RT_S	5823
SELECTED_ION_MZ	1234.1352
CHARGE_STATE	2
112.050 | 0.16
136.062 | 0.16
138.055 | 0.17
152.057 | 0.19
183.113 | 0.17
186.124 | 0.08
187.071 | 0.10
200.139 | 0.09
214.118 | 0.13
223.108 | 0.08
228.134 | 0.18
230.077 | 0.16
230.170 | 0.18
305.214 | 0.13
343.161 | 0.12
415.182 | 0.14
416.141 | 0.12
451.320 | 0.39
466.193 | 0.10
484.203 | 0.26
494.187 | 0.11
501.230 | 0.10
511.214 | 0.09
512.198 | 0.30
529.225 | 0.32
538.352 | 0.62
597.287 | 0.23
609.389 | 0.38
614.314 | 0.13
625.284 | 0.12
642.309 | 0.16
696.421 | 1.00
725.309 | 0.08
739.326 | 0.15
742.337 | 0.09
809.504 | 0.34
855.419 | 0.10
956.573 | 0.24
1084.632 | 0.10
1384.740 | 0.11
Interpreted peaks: 451.32 y1 +K(tmtpro) | 538.35 y2 +S | 609.39 y3 +A | 696.42 y4 +S | 809.50 y5 +I | 956.57 y6 +F | 1084.63 y7 +Q | 1384.74 y10 +GNE | 415.18 b4 | 529.23 b5 +N | 642.31 b6 +I | 855.42 b8 +NV | 511.21 b5-H2O | 512.20 b5-NH3 | 625.28 b6-NH3 | 739.33 b7-NH3 | 501.23 a5 | 614.31 a6 | 186.12 internal NV-CO | 187.07 internal GE | 200.14 internal NI-CO | 214.12 internal NV | 228.13 internal NI | 230.08 internal DN | 343.16 internal DNI | 416.14 internal GEDN | 305.21 intact tag
Putative IDs: {"LGEDNINVVEGNEQFISASK(tmtpro)": "99%"}
Modified residues: a TMTpro tag on K20
Matched intensity: 75%
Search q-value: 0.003
Protein match: Serine protease 1 (PRSS1, P00760)
Position in protein: 73-92
Measured neutral mass: 2466.256 Da
Order taken from the database: L1-D4, N7-V8, V9-E10, G11-E13

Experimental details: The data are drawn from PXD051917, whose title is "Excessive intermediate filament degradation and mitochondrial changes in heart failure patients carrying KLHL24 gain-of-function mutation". The sample material stems from Homo sapiens. Cleavage enzyme: trypsin. Instrument = Orbitrap Exploris 480; fragmentation = HCD.